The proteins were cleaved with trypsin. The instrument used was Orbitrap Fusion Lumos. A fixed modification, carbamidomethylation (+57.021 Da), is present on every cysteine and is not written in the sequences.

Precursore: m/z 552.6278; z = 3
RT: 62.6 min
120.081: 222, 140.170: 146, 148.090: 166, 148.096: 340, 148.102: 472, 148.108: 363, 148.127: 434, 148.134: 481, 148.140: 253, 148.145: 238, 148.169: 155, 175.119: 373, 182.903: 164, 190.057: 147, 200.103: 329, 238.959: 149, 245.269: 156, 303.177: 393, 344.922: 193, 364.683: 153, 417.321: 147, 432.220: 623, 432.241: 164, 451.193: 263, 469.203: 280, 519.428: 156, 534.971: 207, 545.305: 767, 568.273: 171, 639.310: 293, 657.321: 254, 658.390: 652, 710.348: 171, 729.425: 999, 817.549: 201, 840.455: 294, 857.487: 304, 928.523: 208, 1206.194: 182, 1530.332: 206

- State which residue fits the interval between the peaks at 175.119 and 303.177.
  Difference 128.058, in line with glutamine (Q) (residue mass 128.059).

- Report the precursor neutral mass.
  (m/z − 1.00728) × 3 = 1654.862 Da.

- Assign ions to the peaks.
  175.119  y1
303.177  y2
432.220  y3
545.305  y4
658.390  y5
729.425  y6
857.487  y7
928.523  y8
657.321  b7
840.455  y7-17
469.203  b5-18
568.273  b6-18
639.310  b7-18
710.348  b8-18
200.103  internal AQ

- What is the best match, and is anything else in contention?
    EAQSAVAAAQALLEQR [0.99]

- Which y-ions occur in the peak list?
  y1, y2, y3, y4, y5, y6, y7 and y8.

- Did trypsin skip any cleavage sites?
  No.